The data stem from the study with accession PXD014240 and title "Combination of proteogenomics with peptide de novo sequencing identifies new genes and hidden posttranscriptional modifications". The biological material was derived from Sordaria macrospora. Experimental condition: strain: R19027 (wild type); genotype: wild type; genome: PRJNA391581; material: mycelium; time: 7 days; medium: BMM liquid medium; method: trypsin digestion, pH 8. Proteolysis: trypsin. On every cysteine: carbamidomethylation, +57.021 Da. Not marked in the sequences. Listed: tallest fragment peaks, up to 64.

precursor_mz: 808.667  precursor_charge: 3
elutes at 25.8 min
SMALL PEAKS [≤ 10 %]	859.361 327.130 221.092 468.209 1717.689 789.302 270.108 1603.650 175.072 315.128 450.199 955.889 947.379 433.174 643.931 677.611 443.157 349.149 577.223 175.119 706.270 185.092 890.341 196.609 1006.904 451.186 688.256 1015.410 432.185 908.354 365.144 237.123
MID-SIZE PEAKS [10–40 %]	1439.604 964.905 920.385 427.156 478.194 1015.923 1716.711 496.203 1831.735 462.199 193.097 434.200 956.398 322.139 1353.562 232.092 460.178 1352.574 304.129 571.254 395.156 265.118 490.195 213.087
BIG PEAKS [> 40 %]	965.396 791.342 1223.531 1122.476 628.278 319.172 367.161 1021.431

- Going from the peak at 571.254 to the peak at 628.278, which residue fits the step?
  Taking the difference yields 57.024, in agreement with glycine (G), residue mass 57.021.

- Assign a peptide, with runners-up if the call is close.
  SSGYTPDGGYSETTTEYGHDGSR (99%)

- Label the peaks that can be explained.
  175.072 [b2]; 175.119 [y1]; 185.092 [int PD-CO]; 193.097 [int GY-CO]; 213.087 [int PD]; 221.092 [int GY]; 232.092 [b3]; 237.123 [int YT-CO]; 265.118 [int YT]; 270.108 [int PDG]; 304.129 [int GYT-H2O]; 319.172 [y3]; 322.139 [int GYT]; 327.130 [int PDGG]; 365.144 [int GGYS]; 367.161 [a4]; 395.156 [b4]; 434.200 [y4]; 451.186 [int TEYG]; 468.209 [a5]; 478.194 [b5-H2O]; 490.195 [int PDGGY]; 496.203 [b5]; 571.254 [y5]; 577.223 [int PDGGYS]; 628.278 [y6]; 791.342 [y7]; 920.385 [y8]; 955.889 [y18-H2O²⁺]; 956.398 [y18-H2O²⁺ M+1]; 964.905 [y18²⁺]; 1006.904 [y19-NH3²⁺]; 1015.410 [y19²⁺]; 1021.431 [y9]; 1122.476 [y10]; 1223.531 [y11]; 1352.574 [y12]; 1439.604 [y13]; 1716.711 [y16]; 1831.735 [y17]

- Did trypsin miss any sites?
  No, none.